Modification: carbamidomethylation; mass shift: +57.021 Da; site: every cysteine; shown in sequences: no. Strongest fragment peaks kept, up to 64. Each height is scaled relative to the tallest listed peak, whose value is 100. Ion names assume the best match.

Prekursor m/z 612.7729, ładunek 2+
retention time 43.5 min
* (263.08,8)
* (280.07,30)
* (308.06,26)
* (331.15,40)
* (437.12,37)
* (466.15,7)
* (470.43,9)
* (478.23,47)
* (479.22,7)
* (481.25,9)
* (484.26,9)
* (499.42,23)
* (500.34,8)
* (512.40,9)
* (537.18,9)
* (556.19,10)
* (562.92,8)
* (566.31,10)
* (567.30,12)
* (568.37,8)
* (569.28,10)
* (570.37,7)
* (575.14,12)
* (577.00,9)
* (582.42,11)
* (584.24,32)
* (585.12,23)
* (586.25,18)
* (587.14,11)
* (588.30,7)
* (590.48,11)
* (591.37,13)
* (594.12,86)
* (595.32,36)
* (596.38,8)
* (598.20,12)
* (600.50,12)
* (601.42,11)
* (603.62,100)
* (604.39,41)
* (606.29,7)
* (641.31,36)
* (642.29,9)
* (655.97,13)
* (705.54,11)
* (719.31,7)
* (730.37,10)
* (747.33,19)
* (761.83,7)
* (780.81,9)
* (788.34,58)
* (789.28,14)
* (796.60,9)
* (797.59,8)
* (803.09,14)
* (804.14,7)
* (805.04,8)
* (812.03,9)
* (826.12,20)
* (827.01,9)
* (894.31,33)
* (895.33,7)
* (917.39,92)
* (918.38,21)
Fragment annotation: 331.15 = y3+, 478.23 = y4+, 641.31 = y5+, 788.34 = y6+, 917.39 = y7+, 308.06 = b2+, 437.12 = b3+, 584.24 = b4+, 747.33 = b5+, 894.31 = b6+, 280.07 = a2+, 556.19 = a4+, 719.31 = a5+, 603.62 = prec-H2O++, 479.22 = y4+ iso1, 642.29 = y5+ iso1, 789.28 = y6+ iso1, 895.33 = b6+ iso1, 918.38 = y7+ iso1
Match: CFEFYFPSK 99%
PTMs: only the fixed ones; Theoretical neutral mass: 1223.5321 Da; Precursor error: -0.7 ppm; Explained intensity: 51%; Peptide ends: one end was not made by the enzyme

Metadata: Note that the data were acquired on Orbitrap Fusion ETD with CID fragmentation. Low-resolution MS/MS; allow 0.5 m/z on fragment masses. The peptides are synthetic standards.